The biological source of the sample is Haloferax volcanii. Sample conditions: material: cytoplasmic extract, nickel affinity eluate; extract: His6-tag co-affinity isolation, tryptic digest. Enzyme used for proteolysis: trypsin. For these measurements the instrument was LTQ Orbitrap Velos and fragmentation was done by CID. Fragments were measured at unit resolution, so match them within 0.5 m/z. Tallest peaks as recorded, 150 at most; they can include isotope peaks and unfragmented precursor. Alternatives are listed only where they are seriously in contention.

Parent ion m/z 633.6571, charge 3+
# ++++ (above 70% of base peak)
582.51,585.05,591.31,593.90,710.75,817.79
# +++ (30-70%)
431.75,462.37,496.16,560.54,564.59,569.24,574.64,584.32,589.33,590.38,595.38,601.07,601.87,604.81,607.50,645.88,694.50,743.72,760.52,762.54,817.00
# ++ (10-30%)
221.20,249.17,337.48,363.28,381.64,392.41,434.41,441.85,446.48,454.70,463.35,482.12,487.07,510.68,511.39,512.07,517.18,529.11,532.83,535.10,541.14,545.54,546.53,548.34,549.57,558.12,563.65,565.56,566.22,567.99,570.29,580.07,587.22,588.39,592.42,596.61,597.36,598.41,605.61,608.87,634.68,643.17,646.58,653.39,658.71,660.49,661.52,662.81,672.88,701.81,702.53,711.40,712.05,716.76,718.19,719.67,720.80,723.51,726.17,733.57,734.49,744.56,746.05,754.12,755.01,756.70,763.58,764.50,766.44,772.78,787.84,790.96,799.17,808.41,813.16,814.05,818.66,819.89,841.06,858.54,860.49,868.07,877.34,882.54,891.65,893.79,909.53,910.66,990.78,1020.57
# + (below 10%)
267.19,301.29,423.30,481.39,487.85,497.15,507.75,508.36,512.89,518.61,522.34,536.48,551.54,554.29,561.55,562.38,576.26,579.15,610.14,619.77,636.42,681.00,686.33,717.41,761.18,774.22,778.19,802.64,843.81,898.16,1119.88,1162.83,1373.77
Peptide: EHNVEKGDEVTIRTSGK
Chance of being right: 0.99
Other contenders: none found
Chemical formula: C78H131N25O30
Calculated monoisotopic mass: 1897.9494 Da
Mass error: +0.1 ppm
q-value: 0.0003
Protein: AbrB/MazE/SpoVT family DNA-binding domain-containing protein (FQA18_03420, A0A558GDY4)
Position in protein: 25-41
Species: Haloferax volcanii
Precursor neutral mass: 1897.949 Da
Stretches of unproven order: E1-H2, N3-V4, K6-D8, T14-K17
Peak identities:
b2 267.19
y4 392.41
y8^2 431.75
y9^2 496.16
y5 548.34
b10^2 569.24
b11^2 619.77
y12^2 645.88
y6 661.52
y13^2 710.75
y7 762.54
y7 13C 763.58
y15^2 817.00
b8 909.53